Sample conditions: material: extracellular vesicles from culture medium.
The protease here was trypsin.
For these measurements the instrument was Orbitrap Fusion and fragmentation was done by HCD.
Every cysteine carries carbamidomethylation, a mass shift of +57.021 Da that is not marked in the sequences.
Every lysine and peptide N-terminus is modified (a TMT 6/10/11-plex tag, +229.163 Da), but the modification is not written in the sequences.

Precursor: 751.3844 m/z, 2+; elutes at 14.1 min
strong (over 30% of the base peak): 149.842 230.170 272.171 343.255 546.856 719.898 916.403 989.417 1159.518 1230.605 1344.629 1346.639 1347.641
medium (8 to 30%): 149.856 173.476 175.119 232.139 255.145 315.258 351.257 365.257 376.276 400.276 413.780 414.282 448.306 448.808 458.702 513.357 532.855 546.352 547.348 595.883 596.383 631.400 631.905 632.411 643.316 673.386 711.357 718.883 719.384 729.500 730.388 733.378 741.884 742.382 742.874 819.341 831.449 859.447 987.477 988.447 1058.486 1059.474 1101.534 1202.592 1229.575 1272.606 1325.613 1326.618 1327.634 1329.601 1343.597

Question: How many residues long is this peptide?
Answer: Residues: 12.

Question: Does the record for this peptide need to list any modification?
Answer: No modifications to list.

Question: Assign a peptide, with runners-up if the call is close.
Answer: IGICGEQGGEPR
Est. probability: 99%

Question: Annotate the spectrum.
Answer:
mz,ion
175.119,y1
272.171,y2
643.316,y6
989.417,y9
1159.518,y11
343.255,b1
400.276,b2
513.357,b3
673.386,b4
859.447,b6
1101.534,b9
1230.605,b10
1327.634,b11
255.145,y2-NH3
315.258,a1
742.382,prec-H2O++
742.874,prec-NH3++
230.170,intact tag

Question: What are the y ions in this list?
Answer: y1, y2, y6, y9 and y11.